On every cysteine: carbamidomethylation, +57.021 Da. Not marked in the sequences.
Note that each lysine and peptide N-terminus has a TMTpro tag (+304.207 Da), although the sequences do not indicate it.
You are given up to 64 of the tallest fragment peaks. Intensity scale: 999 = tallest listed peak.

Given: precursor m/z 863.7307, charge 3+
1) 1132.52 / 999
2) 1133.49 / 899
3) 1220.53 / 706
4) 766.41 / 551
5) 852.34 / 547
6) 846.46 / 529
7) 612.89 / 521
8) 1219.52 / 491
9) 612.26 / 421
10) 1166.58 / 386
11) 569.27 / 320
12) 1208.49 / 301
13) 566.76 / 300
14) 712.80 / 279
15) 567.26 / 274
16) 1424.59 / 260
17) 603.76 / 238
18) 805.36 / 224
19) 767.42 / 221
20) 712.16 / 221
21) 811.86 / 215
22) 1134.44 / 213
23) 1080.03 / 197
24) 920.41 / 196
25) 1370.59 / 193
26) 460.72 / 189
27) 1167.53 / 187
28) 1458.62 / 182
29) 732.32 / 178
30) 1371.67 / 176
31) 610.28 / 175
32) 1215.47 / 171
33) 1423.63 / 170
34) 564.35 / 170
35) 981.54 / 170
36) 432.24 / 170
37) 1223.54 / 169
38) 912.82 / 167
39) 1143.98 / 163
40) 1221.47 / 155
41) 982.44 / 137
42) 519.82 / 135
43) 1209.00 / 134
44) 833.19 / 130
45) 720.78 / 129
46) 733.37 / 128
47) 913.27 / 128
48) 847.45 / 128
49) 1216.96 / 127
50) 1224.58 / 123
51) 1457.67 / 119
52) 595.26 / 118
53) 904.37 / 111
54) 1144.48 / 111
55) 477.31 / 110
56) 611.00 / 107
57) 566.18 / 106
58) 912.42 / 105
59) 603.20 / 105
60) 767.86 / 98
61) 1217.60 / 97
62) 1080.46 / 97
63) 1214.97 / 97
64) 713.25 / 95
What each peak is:
432.24 → y3
569.27 → y4
732.32 → y5
920.41 → y7
460.72 → y7²⁺
1132.52 → y9
566.76 → y9²⁺
1219.52 → y10
610.28 → y10²⁺
1423.63 → y12
712.80 → y12²⁺
912.42 → y16²⁺
477.31 → b2
564.35 → b3
766.41 → b5
981.54 → b7
1166.58 → b9
1223.54 → b10
612.26 → b10²⁺
1370.59 → b11
1457.67 → b12
1143.98 → b19²⁺
1208.49 → b20²⁺
767.42 → b5+i
1133.49 → y9+i
1167.53 → b9+i
1224.58 → b10+i
1371.67 → b11+i
Proposed sequence: TASSDTNGQGFSPDSTYHQER - firm, 99%
Chemical formula: C101[13C]7H162N30[15N]2O42
Precursor mass error: +0.1 ppm
Taxon: Streptomyces formicae
Precursor neutral mass: 2588.170 Da

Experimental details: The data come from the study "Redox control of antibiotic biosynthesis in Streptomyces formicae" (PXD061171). Sampled organism(s): Streptomyces formicae. The protease here was trypsin. The spectra come from Orbitrap Eclipse, and fragmentation was by CID. Low-resolution MS/MS; allow 0.5 m/z on fragment masses.